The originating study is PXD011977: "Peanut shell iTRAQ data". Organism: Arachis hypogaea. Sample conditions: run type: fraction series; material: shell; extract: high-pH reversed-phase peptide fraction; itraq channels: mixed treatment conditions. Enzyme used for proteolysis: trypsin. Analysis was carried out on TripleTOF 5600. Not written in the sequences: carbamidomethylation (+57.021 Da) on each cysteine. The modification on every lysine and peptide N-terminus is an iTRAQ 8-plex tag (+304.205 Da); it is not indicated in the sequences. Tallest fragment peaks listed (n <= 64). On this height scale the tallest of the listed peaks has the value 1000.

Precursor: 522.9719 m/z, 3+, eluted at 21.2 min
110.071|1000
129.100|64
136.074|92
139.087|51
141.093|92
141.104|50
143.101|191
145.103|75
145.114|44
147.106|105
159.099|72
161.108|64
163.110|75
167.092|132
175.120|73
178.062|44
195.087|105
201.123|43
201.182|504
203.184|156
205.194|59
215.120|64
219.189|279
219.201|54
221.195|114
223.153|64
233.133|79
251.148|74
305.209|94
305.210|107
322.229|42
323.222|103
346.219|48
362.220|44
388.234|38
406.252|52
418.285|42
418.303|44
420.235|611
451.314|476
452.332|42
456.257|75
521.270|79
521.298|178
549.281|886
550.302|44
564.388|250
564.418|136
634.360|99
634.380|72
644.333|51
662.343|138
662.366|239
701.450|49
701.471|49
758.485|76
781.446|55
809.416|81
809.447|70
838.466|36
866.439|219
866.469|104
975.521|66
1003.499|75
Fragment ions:
| m/z | ion |
|---|---|
| 110.071 | imm H |
| 549.281 | b2 |
| 420.235 | b1 |
| 451.314 | y1 |
| 662.366 | b3 |
| 167.092 | int(GH-CO) |
| 305.210 | cleaved tag |
| 195.087 | int(GH) |
| 866.469 | b5 |
| 758.485 | y4 |
| 1003.499 | b6 |
| 634.380 | a3 |
| 809.447 | b4 |
| 975.521 | a6 |
| 701.471 | y3 |
| 838.466 | a5 |
Rank 1: DEIFGHLK
Certainty: 0.99
Calculated monoisotopic mass: 1565.9027 Da; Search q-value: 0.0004